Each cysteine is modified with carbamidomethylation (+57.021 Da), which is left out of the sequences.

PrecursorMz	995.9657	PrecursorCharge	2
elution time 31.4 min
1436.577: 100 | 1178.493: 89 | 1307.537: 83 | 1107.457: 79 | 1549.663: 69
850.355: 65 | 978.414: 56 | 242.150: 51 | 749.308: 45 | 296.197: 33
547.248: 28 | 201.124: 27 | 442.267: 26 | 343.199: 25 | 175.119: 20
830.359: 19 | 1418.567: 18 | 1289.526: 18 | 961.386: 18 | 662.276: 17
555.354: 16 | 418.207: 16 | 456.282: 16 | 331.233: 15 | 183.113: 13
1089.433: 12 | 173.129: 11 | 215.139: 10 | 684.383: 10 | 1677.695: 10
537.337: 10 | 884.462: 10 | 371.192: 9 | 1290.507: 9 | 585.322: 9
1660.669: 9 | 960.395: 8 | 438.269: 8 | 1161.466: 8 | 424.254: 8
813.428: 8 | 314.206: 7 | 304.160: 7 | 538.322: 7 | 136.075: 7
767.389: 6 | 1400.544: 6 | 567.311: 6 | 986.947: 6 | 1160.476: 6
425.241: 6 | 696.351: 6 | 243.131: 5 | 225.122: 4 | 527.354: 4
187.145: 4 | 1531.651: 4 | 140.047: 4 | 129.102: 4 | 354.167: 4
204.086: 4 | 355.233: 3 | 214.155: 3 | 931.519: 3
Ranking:
1. VTLQLEEAEQTSDENER [0.99]
Bonds covered: 15 of 16
Neutral mass: 1989.917 Da
Order not shown by the fragments: V1-T2
Peak annotations: 175.119 y1, 304.160 y2, 418.207 y3, 547.248 y4, 662.276 y5, 749.308 y6, 850.355 y7, 978.414 y8, 1107.457 y9, 1178.493 y10, 1307.537 y11, 1436.577 y12, 1549.663 y13, 201.124 b2, 314.206 b3, 442.267 b4, 555.354 b5, 813.428 b7, 960.395 y8-H2O, 961.386 y8-NH3, 1160.476 y10-H2O, 1161.466 y10-NH3, 1289.526 y11-H2O, 1290.507 y11-NH3, 1418.567 y12-H2O, 1531.651 y13-H2O, 830.359 y14-H2O 2+, 183.113 b2-H2O, 296.197 b3-H2O, 424.254 b4-H2O, 425.241 b4-NH3, 537.337 b5-H2O, 538.322 b5-NH3, 173.129 a2, 527.354 a5, 187.145 internal TL-CO, 214.155 internal LQ-CO, 215.139 internal TL, 242.150 internal LQ, 343.199 internal TLQ, 355.233 internal LQL, 371.192 internal QLE, 456.282 internal TLQL

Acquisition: Protein cleavage by trypsin. Tandem mass spectra were obtained by HCD.